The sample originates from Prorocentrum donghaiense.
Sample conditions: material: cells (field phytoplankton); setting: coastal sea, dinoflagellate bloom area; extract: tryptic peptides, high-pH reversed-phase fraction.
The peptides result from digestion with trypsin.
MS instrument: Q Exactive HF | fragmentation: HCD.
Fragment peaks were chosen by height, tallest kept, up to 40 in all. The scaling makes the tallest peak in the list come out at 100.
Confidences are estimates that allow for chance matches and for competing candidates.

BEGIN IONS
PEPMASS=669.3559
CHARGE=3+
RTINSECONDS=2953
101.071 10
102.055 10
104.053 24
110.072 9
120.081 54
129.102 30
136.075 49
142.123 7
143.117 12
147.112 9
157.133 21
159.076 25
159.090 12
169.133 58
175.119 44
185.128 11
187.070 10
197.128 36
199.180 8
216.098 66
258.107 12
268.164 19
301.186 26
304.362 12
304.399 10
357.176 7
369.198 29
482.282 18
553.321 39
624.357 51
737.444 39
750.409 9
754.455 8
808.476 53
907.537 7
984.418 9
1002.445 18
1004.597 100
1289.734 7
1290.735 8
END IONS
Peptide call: TGGLGEAMDGLPVALAALGHR - 99%
Mods: none | Molecular formula: C86H144N26O27S | Theoretical neutral mass: 2005.0415 Da | Precursor mass error: +2.2 ppm | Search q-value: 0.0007 | Precursor neutral mass: 2005.046 Da | Order not shown by the fragments: T1-G2, L4-M8, D9-L11, G19-H20
Fragment ions: y(10) 1004.597, b(3) 216.098, int(PV-CO) 169.133, y(8) 808.476, y(6) 624.357, y(1) 175.119, y(7) 737.444, y(5) 553.321, int(PV) 197.128, y(3) 369.198, b(2) 159.076, imm M 104.053, int(AL-CO) 157.133, int(GLP) 268.164, b(11) 1002.445, y(4) 482.282, int(GEA) 258.107, int(AL) 185.128, imm E 102.055, int(GE) 187.070, imm H 110.072, y(13) iso1 1290.735, y(9) 907.537, y(13) 1289.734, int(GLGE) 357.176